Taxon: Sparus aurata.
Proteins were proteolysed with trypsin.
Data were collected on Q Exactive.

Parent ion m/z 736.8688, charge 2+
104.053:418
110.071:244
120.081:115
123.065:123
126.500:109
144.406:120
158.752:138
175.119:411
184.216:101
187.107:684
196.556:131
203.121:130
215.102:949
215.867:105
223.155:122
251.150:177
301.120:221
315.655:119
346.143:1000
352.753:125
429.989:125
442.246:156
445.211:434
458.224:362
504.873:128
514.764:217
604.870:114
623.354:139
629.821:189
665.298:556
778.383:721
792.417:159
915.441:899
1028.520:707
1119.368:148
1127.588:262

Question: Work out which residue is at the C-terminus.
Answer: Arginine [R].

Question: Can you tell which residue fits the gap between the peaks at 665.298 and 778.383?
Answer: For a gap of 113.085, the match is leucine or isoleucine (L/I), with residue mass 113.084.

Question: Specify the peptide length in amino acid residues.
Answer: 12 residues.

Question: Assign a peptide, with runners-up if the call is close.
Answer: DVMVLHINNFDR, probability 0.99

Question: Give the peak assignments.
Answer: [(175.119, "y1"), (665.298, "y5"), (778.383, "y6"), (915.441, "y7"), (458.224, "y7++"), (1028.520, "y8"), (514.764, "y8++"), (1127.588, "y9"), (629.821, "y10++"), (215.102, "b2"), (346.143, "b3"), (445.211, "b4"), (187.107, "a2"), (223.155, "LH-CO internal"), (251.150, "LH internal"), (104.053, "immonium M"), (110.071, "immonium H"), (120.081, "immonium F")]

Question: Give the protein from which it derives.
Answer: Protein disulfide-isomerase (LOC115582785, A0A671XCS0), residues 72 to 83.

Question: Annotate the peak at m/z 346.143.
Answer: The ion b3 gives the peak at m/z 346.143; it corresponds to the first 3 residues (DVM), charge 1+.